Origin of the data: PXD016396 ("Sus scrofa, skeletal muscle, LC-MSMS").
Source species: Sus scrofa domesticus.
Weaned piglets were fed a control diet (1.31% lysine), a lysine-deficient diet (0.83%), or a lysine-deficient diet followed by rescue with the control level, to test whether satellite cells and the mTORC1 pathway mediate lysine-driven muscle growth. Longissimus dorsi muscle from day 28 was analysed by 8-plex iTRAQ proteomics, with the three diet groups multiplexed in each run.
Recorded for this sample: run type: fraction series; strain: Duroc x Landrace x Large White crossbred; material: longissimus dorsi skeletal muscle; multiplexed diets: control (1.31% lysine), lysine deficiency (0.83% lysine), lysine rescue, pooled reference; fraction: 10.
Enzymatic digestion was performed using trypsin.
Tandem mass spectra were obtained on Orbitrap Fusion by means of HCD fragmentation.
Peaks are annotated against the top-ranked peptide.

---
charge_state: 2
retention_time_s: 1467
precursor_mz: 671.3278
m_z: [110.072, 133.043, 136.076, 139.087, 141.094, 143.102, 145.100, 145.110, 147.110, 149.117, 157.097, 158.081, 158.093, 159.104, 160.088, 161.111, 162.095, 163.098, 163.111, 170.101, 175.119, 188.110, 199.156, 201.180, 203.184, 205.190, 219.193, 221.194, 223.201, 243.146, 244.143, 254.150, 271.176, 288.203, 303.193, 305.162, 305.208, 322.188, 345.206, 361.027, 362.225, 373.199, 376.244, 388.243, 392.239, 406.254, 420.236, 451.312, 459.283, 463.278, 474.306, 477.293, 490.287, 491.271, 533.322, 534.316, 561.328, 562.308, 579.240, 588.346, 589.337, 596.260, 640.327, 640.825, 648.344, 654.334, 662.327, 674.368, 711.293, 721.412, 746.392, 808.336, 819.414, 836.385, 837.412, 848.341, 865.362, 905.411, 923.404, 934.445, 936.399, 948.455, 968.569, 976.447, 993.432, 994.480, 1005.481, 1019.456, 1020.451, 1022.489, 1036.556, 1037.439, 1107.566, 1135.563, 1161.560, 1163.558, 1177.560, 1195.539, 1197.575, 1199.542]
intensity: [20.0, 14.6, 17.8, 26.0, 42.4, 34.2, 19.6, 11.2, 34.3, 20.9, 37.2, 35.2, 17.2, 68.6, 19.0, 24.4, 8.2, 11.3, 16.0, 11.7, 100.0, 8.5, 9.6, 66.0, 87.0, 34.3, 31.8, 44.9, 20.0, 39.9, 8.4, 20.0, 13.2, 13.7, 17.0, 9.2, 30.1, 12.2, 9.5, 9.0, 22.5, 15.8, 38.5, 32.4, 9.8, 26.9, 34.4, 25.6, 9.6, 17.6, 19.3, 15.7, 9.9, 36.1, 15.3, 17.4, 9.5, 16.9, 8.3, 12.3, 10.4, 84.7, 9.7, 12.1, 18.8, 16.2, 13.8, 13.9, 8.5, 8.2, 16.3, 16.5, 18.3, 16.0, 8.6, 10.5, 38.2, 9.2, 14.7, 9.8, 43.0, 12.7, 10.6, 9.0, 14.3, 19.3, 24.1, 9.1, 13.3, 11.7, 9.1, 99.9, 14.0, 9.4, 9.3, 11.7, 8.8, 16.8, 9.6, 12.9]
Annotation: 175.119: y1, 322.188: y2, 596.260: y4, 711.293: y5, 808.336: y6, 865.362: y7, 936.399: y8, 406.254: b1, 477.293: b2, 534.316: b3, 746.392: b5, 158.093: y1-NH3, 305.162: y2-NH3, 579.240: y4-NH3, 848.341: y7-NH3, 459.283: b2-H2O, 662.327: precursor-H2O++, 133.043: C(cam) immonium
Proposed peptide: [+304.2054]-TAGPDC[+57.0215]NFR (0.99)
PTMs: an iTRAQ 8-plex tag on the N-terminus and carbamidomethylation on C6; Monoisotopic mass: 1340.6450 Da; Measured neutral mass: 1340.641 Da; Order taken from the database: C6-N7